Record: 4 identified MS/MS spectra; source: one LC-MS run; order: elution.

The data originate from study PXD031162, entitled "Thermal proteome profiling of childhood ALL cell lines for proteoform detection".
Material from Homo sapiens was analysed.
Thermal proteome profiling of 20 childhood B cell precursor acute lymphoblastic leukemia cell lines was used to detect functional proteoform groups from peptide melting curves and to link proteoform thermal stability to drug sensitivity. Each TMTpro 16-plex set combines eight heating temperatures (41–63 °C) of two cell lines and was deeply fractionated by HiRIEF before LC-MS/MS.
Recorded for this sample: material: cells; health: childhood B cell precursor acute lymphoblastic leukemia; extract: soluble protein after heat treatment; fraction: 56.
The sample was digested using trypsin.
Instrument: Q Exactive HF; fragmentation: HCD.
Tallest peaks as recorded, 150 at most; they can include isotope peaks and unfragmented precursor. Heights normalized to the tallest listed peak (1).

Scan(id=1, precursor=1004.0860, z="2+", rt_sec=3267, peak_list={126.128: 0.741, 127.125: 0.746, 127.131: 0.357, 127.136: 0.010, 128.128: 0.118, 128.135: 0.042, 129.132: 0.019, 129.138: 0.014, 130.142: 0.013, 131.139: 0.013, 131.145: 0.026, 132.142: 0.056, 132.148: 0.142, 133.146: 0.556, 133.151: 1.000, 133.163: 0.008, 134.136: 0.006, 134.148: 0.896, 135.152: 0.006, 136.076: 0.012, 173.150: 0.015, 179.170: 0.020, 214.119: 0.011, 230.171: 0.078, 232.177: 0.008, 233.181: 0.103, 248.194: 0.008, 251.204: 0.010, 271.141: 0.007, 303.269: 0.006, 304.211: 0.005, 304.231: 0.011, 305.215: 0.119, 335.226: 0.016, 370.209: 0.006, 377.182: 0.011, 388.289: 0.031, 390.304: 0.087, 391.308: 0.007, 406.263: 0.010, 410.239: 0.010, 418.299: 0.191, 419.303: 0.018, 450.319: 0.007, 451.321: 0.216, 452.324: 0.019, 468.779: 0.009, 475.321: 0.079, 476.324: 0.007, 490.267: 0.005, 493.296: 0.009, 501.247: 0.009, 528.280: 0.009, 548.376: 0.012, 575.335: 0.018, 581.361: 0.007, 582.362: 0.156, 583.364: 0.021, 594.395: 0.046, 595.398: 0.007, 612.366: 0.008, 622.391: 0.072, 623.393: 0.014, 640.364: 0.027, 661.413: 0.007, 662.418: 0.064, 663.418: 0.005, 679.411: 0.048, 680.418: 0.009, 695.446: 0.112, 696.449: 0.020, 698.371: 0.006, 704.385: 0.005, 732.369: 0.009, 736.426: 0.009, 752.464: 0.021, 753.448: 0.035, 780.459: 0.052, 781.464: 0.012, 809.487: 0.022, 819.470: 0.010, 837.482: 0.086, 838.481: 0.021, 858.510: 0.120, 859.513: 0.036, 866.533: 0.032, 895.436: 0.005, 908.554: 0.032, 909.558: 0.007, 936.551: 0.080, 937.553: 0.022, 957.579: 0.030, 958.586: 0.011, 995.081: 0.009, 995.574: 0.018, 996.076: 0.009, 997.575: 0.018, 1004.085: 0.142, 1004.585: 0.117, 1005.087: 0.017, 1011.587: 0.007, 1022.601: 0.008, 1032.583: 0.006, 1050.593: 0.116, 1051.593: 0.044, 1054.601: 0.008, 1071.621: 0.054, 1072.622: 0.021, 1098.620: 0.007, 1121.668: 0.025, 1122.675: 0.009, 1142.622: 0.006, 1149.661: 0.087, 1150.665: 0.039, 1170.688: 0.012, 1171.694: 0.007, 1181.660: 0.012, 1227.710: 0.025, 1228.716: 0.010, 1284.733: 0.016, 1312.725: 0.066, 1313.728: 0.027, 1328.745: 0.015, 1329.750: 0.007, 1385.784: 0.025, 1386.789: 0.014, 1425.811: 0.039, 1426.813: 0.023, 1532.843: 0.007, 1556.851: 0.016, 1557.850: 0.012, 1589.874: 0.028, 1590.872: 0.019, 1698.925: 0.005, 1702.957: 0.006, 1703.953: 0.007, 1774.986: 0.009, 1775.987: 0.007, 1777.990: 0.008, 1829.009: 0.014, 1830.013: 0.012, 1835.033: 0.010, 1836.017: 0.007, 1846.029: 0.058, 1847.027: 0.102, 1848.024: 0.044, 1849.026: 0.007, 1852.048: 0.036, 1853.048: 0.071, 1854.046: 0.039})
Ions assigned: y1 (451.321); y2 (582.362); y3 (695.446); y4 (858.510); y5 (957.579); y6 (1071.621); y7 (1170.688); y8 (1227.710); y10 (1385.784); y11 (1532.843); y12 (1589.874); b1 (418.299); b2 (475.321); b3 (622.391); b4 (679.411); b5 (780.459); b6 (837.482); b7 (936.551); b8 (1050.593); b9 (1149.661); b10 (1312.725); b11 (1425.811); b12 (1556.851); y6-NH3 (1054.601); b6-H2O (819.470); b8-H2O (1032.583); a1 (390.304); a3 (594.395); a5 (752.464); a6 (809.487); a7 (908.554); a8 (1022.601); a9 (1121.668); a10 (1284.733); precursor-H2O++ (995.081); precursor-NH3++ (995.574); precursor++ (1004.085); internal VN (214.119); internal GVN (271.141); internal GVNV (370.209); internal NVY (377.182); internal NVYL (490.267); imm. Y (136.076); tag ion (305.215); reporter (126.128); reporter (127.125); reporter (127.131); reporter (127.136); reporter (128.128); reporter (128.135); reporter (129.132); reporter (129.138); reporter (130.142); reporter (131.139); reporter (131.145); reporter (132.142); reporter (132.148); reporter (133.146); reporter (133.151); reporter (134.148); reporter (135.152); a1 M+1 (391.308); b1 M+1 (419.303); y1 M+1 (452.324); b2 M+1 (476.324); y2 M+1 (583.364); a3 M+1 (595.398); b3 M+1 (623.393); b4 M+1 (680.418); y3 M+1 (696.449); b5 M+1 (781.464); b6 M+1 (838.481); y4 M+1 (859.513); a7 M+1 (909.558); b7 M+1 (937.553); y5 M+1 (958.586); precursor-NH3++ M+1 (996.076); precursor++ M+1 (1004.585); precursor++ M+2 (1005.087); b8 M+1 (1051.593); y6 M+1 (1072.622); a9 M+1 (1122.675); b9 M+1 (1150.665); y7 M+1 (1171.694); y8 M+1 (1228.716); b10 M+1 (1313.728); y10 M+1 (1386.789); b11 M+1 (1426.813); b12 M+1 (1557.850); y12 M+1 (1590.872)
Shortlist:
1. [TMTpro]-LGFGTGVNVYLMK[TMTpro] (confidence 99%)
Modified residues: a TMTpro tag on the N-terminus and a TMTpro tag on K13; Backbone bonds with an ion: 12 of 12; Organism: Homo sapiens; Precursor neutral mass: 2006.157 Da; Residues the ladder does not order: none

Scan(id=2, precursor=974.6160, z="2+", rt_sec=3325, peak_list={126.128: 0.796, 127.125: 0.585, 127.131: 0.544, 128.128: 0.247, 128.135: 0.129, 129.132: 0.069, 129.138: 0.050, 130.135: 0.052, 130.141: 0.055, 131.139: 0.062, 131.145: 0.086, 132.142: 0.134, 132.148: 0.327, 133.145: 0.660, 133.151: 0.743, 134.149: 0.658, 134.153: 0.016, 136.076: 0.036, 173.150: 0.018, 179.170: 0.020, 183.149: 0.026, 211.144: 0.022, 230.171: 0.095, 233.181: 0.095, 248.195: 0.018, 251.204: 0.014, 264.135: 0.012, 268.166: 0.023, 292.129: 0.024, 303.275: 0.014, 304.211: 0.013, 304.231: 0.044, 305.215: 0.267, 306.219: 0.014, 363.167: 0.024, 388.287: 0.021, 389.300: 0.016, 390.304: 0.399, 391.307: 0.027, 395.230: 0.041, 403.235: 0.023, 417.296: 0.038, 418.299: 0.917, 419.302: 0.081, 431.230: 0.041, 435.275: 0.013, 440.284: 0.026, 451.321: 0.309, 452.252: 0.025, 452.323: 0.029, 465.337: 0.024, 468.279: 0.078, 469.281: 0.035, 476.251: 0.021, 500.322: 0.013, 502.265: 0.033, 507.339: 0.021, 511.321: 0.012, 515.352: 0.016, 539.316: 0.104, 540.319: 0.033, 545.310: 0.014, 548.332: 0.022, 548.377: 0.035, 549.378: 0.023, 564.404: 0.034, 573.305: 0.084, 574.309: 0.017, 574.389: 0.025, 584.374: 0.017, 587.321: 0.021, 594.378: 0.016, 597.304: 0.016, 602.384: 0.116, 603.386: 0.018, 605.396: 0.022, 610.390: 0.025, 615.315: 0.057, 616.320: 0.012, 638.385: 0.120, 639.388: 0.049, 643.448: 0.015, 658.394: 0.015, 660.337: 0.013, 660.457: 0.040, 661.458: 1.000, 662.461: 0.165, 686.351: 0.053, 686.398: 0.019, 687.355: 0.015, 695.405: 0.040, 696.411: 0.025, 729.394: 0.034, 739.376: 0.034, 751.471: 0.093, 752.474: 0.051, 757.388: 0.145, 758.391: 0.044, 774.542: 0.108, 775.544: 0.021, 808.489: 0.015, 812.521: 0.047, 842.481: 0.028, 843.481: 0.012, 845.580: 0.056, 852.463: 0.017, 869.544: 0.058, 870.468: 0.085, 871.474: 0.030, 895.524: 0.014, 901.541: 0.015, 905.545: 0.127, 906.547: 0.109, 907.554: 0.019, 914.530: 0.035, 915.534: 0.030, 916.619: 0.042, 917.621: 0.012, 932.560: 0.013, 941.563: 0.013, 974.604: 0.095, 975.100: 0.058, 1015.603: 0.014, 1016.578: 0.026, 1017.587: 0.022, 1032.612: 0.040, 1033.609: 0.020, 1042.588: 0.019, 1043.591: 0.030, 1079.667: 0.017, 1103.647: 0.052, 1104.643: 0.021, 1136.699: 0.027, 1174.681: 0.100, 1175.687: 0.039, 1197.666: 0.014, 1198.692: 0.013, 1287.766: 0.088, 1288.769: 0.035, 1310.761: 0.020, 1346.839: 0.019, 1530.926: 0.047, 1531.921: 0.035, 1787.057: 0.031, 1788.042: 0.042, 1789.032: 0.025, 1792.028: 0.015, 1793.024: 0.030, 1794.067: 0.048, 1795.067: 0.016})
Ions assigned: y1 (451.321); y2 (564.404); y3 (661.458); y4 (774.542); y5 (845.580); y6 (916.619); y8 (1136.699); y10 (1346.839); y12 (1530.926); b1 (418.299); b2 (515.352); b3 (602.384); b5 (812.521); b6 (869.544); b7 (1032.612); b8 (1103.647); b9 (1174.681); b10 (1287.766); y3-H2O (643.448); b3-H2O (584.374); a1 (390.304); a3 (574.389); internal PL-CO (183.149); internal PL (211.144); internal PLG (268.166); internal GYA (292.129); internal GYAA (363.167); internal PSPL (395.230); internal PLGY (431.230); internal PSPLG (452.252); internal PLGYA (502.265); internal PLGYAA (573.305); internal PSPLGY (615.315); imm. Y (136.076); tag ion (305.215); reporter (126.128); reporter (127.125); reporter (127.131); reporter (128.128); reporter (128.135); reporter (129.132); reporter (129.138); reporter (130.135); reporter (130.141); reporter (131.139); reporter (131.145); reporter (132.142); reporter (132.148); reporter (133.145); reporter (133.151); reporter (134.149); reporter (134.153); tag ion M+1 (306.219); a1 M+1 (391.307); b1 M+1 (419.302); y1 M+1 (452.323); internal PLGYAA M+1 (574.309); b3 M+1 (603.386); internal PSPLGY M+1 (616.320); y3 M+1 (662.461); y4 M+1 (775.544); y6 M+1 (917.621); b7 M+1 (1033.609); b8 M+1 (1104.643); b9 M+1 (1175.687); b10 M+1 (1288.769); y12 M+1 (1531.921)
Shortlist:
1. [TMTpro]-IPSPLGYAAIPIK[TMTpro] (confidence 99%)
Modified residues: a TMTpro tag on the N-terminus and a TMTpro tag on K13; Backbone bonds with an ion: 11 of 12; Organism: Homo sapiens; Precursor neutral mass: 1947.217 Da; Residues the ladder does not order: P4-L5

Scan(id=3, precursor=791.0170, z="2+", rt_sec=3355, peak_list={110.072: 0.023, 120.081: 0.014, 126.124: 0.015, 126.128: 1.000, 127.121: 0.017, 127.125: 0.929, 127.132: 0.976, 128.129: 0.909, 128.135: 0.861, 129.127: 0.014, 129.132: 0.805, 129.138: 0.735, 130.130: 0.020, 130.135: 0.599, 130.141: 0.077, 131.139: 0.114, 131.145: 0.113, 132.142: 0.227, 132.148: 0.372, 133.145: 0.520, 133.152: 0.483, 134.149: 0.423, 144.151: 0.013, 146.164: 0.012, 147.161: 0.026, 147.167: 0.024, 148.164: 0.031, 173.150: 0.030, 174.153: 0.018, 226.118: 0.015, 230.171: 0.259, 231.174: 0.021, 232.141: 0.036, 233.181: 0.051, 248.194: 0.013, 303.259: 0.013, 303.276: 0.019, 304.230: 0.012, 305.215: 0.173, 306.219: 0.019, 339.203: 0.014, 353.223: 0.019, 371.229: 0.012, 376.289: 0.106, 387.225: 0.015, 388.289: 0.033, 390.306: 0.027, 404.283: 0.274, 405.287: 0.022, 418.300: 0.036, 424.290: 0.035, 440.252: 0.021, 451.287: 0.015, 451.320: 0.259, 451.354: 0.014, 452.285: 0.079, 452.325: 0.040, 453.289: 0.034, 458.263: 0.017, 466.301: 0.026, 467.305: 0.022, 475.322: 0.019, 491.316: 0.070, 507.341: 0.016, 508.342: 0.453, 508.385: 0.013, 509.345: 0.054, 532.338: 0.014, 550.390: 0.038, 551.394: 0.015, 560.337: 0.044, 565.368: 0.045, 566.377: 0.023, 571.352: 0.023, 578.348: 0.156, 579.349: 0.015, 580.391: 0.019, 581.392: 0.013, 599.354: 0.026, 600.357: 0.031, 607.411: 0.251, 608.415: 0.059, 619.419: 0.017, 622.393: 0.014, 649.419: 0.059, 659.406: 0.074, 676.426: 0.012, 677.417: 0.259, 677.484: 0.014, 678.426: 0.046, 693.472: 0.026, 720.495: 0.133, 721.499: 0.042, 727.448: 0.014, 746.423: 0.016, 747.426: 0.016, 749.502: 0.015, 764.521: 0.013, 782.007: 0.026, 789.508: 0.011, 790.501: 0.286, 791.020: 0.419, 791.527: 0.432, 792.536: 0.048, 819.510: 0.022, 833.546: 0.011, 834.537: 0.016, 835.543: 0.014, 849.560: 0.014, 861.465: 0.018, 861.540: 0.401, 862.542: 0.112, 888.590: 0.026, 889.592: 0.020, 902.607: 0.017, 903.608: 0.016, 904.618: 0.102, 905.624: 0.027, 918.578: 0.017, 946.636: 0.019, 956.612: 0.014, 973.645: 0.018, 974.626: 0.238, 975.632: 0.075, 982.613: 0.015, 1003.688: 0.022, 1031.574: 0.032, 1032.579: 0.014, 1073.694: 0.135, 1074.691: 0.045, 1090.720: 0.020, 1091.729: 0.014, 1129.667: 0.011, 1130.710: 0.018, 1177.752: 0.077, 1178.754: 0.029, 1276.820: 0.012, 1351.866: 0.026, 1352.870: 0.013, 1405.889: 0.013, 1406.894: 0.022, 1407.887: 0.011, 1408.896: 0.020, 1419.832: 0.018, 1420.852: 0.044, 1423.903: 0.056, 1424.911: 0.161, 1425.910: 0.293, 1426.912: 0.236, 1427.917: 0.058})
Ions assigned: y1 (451.320); y2 (508.342); y3 (607.411); y4 (720.495); y6 (904.618); y7 (1003.688); y8 (1090.720); y9 (1177.752); b1 (404.283); b2 (491.316); b3 (578.348); b4 (677.417); b6 (861.540); b7 (974.626); b8 (1073.694); b9 (1130.710); b3-H2O (560.337); b4-H2O (659.406); b7-H2O (956.612); a1 (376.289); a4 (649.419); a6 (833.546); precursor-H2O++ (782.007); precursor++ (791.020); internal SVLA (371.229); internal SSVL (387.225); tag ion (305.215); reporter (126.124); reporter (126.128); reporter (127.121); reporter (127.125); reporter (127.132); reporter (128.129); reporter (128.135); reporter (129.127); reporter (129.132); reporter (129.138); reporter (130.130); reporter (130.135); reporter (130.141); reporter (131.139); reporter (131.145); reporter (132.142); reporter (132.148); reporter (133.145); reporter (133.152); reporter (134.149); tag ion M+1 (306.219); b1 M+1 (405.287); y1 M+1 (452.325); y2 M+1 (509.345); b3 M+1 (579.349); y3 M+1 (608.415); b4 M+1 (678.426); y4 M+1 (721.499); precursor++ M+1 (791.527); b6 M+1 (862.542); y6 M+1 (905.624); b7 M+1 (975.632); b8 M+1 (1074.691); y8 M+1 (1091.729); y9 M+1 (1178.754)
Shortlist:
1. [TMTpro]-VSSVLALVGK[TMTpro] (confidence 99%)
Modified residues: a TMTpro tag on the N-terminus and a TMTpro tag on K10; Backbone bonds with an ion: 8 of 9; Organism: Homo sapiens; Precursor neutral mass: 1580.019 Da; Residues the ladder does not order: L5-A6

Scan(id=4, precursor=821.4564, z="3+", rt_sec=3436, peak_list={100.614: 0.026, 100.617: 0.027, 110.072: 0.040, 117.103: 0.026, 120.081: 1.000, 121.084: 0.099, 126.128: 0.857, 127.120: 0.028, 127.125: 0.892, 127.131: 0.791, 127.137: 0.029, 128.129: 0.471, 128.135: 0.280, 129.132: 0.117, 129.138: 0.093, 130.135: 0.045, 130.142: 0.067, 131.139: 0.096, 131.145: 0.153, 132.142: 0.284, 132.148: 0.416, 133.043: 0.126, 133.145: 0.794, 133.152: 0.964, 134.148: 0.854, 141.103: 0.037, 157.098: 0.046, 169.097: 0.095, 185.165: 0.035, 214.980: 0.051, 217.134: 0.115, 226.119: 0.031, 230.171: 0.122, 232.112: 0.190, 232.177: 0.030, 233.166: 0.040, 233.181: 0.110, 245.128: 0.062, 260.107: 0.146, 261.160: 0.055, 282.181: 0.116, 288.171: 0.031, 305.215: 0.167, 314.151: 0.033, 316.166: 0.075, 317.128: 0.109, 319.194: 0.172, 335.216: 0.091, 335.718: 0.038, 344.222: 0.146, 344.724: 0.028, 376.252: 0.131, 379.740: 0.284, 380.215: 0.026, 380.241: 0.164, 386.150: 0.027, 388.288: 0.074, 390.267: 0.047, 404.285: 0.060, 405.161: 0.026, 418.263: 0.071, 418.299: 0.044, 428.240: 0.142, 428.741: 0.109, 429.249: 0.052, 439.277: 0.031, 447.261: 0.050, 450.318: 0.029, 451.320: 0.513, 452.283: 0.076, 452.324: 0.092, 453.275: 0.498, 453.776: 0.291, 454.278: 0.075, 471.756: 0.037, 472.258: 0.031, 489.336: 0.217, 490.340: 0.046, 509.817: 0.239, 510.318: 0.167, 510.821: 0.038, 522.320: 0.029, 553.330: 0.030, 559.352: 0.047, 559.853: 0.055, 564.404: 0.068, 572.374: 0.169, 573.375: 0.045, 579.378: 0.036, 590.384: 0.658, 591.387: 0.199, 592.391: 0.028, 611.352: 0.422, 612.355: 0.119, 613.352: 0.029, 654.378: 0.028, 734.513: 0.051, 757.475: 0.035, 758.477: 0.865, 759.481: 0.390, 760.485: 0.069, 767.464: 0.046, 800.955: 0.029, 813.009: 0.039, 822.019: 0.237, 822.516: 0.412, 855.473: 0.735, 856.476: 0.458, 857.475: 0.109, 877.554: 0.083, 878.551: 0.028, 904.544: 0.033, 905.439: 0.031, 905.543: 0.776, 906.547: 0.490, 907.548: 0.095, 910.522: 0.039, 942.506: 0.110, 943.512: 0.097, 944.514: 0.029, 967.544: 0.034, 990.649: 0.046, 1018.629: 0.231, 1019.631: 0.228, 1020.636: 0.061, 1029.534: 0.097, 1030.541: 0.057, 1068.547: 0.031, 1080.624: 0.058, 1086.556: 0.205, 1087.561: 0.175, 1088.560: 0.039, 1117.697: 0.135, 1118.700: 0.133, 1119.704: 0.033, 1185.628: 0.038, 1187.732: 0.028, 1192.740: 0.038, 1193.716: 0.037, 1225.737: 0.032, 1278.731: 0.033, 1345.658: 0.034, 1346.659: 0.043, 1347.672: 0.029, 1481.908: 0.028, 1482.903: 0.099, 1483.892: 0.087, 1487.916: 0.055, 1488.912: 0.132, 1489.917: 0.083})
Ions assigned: y1 (451.320); y2 (611.352); y4 (855.473); y4++ (428.240); y5 (942.506); y5++ (471.756); y6 (1029.534); y7 (1086.556); y8 (1185.628); y9 (1345.658); b1 (376.252); b2 (489.336); b3 (590.384); b5 (758.477); b6 (905.543); b7 (1018.629); b8 (1117.697); y7-H2O (1068.547); b3-H2O (572.374); a6 (877.554); internal PA-CO (141.103); internal VG (157.098); internal PA (169.097); internal PF-CO (217.134); internal VC[Carbamidomethyl]-CO (232.112); internal FL-CO (233.166); internal PF (245.128); internal VC[Carbamidomethyl] (260.107); internal FL (261.160); internal PAF (316.166); internal C[Carbamidomethyl]VG (317.128); internal PFC[Carbamidomethyl] (405.161); internal PAFL (429.249); internal LVC[Carbamidomethyl]V (472.258); imm. F (120.081); imm. C(cam) (133.043); tag ion (305.215); reporter (126.128); reporter (127.120); reporter (127.125); reporter (127.131); reporter (127.137); reporter (128.129); reporter (128.135); reporter (129.132); reporter (129.138); reporter (130.135); reporter (130.142); reporter (131.139); reporter (131.145); reporter (132.142); reporter (132.148); reporter (133.145); reporter (133.152); reporter (134.148); imm. F M+1 (121.084); y4++ M+1 (428.741); y1 M+1 (452.324); b2 M+1 (490.340); b3-H2O M+1 (573.375); b3 M+1 (591.387); b3 M+2 (592.391); y2 M+1 (612.355); b5 M+1 (759.481); b5 M+2 (760.485); y4 M+1 (856.476); y4 M+2 (857.475); a6 M+1 (878.551); b6 M+1 (906.547); b6 M+2 (907.548); y5 M+1 (943.512); y5 M+2 (944.514); b7 M+1 (1019.631); b7 M+2 (1020.636); y6 M+1 (1030.541); y7 M+1 (1087.561); y7 M+2 (1088.560); b8 M+1 (1118.700); b8 M+2 (1119.704); y9 M+1 (1346.659); y9 M+2 (1347.672)
Shortlist:
1. [TMTpro]-ALTPAFLVC[Carbamidomethyl]VGSSPFC[Carbamidomethyl]K[TMTpro] (confidence 99%)
Modified residues: a TMTpro tag on the N-terminus, carbamidomethylation on C9, carbamidomethylation on C16 and a TMTpro tag on K17; Backbone bonds with an ion: 14 of 16; Organism: Homo sapiens; Precursor neutral mass: 2461.347 Da; Residues the ladder does not order: P4-A5, P14-F15